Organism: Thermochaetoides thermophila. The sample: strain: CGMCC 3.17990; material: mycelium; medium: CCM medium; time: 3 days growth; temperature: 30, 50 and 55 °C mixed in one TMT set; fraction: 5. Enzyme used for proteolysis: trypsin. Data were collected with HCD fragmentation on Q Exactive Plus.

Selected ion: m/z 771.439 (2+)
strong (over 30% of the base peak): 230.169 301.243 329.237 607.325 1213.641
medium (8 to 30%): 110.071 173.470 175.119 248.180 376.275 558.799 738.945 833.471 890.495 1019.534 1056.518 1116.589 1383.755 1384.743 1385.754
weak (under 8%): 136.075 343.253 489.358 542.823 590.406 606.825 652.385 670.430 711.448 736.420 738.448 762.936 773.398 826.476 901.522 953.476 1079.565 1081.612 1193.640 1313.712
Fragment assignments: 376.275 = y1+ | 489.358 = y2+ | 736.420 = y4+ | 833.471 = y5+ | 890.495 = y6+ | 1019.534 = y7+ | 1116.589 = y8+ | 558.799 = y8++ | 1213.641 = y9+ | 607.325 = y9++ | 329.237 = b1+ | 652.385 = b4+ | 301.243 = a1+ | 230.169 = tag ion
Top hit: [TMT6plex]-VPPEGPSC[Carbamidomethyl]LK[TMT6plex]
Chance of being right: 99%
Modified residues: a TMT 6/10/11-plex tag on the N-terminus, carbamidomethylation on C8 and a TMT 6/10/11-plex tag on K10
Formula: C63[13C]8H118N14[15N]2O19S
Calculated monoisotopic mass: 1540.8689 Da
Bonds covered: 8 of 9
Organism: Chaetomium thermophilum